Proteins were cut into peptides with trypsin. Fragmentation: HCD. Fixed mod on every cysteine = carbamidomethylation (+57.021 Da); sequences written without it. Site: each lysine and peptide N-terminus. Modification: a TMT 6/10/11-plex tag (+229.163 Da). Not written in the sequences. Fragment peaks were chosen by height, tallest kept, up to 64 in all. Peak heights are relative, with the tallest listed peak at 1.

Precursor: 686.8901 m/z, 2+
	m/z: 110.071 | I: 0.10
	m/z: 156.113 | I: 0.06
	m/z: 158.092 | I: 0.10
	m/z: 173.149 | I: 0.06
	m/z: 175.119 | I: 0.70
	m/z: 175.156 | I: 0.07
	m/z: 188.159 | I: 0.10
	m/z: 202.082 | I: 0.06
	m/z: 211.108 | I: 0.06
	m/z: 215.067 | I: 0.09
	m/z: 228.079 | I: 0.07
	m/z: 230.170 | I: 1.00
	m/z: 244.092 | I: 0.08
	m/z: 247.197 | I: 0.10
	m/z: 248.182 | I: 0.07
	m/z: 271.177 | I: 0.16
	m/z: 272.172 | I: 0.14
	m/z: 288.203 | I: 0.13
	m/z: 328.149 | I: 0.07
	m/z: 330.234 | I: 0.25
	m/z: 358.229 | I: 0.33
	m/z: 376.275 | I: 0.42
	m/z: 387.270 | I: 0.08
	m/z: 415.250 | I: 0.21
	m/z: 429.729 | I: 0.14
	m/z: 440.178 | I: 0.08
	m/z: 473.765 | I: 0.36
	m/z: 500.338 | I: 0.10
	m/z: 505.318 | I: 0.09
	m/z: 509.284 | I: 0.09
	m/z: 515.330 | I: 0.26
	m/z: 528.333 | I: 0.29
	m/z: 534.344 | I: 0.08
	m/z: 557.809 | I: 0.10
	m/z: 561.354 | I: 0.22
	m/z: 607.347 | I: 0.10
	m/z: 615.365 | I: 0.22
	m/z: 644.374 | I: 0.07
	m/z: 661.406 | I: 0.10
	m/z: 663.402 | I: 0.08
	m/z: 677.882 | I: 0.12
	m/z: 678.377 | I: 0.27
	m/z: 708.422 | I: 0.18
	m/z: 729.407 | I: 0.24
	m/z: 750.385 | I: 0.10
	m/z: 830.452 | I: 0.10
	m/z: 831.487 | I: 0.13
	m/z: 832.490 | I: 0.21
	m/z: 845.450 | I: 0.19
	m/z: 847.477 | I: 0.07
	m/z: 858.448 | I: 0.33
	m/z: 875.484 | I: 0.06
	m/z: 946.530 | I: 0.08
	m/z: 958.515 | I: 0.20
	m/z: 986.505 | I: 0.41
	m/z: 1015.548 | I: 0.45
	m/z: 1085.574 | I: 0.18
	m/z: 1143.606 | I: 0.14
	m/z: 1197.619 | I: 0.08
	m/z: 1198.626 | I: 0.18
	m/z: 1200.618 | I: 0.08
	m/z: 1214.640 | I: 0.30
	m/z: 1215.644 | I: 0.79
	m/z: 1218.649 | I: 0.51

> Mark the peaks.
y1-17: 158.092
y1: 175.119
int(SN): 202.082
whole tag: 230.170
int(NE): 244.092
y2-17: 271.177
y2: 288.203
a1: 330.234
b1: 358.229
y3: 387.270
b2: 415.250
a3: 500.338
y4: 515.330
b3: 528.333
b4: 615.365
y5: 644.374
prec-18^2: 677.882
prec-17^2: 678.377
b5: 729.407
a6: 830.452
y7: 845.450
b6: 858.448
y8: 958.515
b7: 986.505
y9: 1015.548
b8: 1085.574

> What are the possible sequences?
QGLSNEQVLR (0.99)

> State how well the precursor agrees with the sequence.
Theoretical m/z 686.8909; mass error -1.2 ppm.

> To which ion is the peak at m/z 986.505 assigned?
Assignment for m/z 986.505: b7, i.e. the first 7 residues (QGLSNEQ), charge 1+.

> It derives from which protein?
Insulin-like growth factor 1 receptor (IGF1R, P08069, Homo sapiens), residues 1214 to 1223 (other genes whose proteins hold it: 1).